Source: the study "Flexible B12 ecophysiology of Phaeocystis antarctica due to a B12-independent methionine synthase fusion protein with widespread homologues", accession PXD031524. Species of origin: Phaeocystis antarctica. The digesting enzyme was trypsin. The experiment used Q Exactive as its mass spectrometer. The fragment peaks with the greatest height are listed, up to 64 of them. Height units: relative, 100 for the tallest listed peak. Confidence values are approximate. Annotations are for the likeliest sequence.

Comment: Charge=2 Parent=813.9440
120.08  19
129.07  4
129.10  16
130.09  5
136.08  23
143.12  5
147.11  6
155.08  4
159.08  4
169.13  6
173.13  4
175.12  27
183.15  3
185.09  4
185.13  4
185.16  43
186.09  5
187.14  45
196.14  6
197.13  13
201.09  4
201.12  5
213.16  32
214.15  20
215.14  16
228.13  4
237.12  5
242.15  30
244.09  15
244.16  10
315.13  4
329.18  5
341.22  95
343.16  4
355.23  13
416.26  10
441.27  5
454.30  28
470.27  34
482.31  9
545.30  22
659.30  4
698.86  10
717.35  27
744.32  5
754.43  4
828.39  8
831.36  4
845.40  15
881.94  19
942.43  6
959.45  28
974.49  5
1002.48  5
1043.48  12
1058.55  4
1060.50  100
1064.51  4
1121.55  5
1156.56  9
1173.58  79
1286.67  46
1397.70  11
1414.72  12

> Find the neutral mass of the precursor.
1625.873 Da, found by subtracting 1.00728 from the m/z and multiplying the difference by 2.

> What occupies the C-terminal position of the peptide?
Arginine, R.

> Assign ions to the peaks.
175.12,y1
185.16,a2
186.09,int(QG)
187.14,int(IT-28)
197.13,int(IT-18)
213.16,b2
214.15,int(IQ-28)
215.14,int(IT)
242.15,int(IQ)
329.18,int(ITN)
341.22,b3
355.23,int(IQI)
416.26,y3
454.30,b4
545.30,y4
698.86,y12-18^2
717.35,y6
828.39,y7-17
845.40,y7
942.43,y8-17
959.45,y8
1043.48,y9-17
1060.50,y9
1156.56,y10-17
1173.58,y10
1286.67,y11
1397.70,y12-17
1414.72,y12

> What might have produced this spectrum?
VIQIITNQGDELQR (0.99)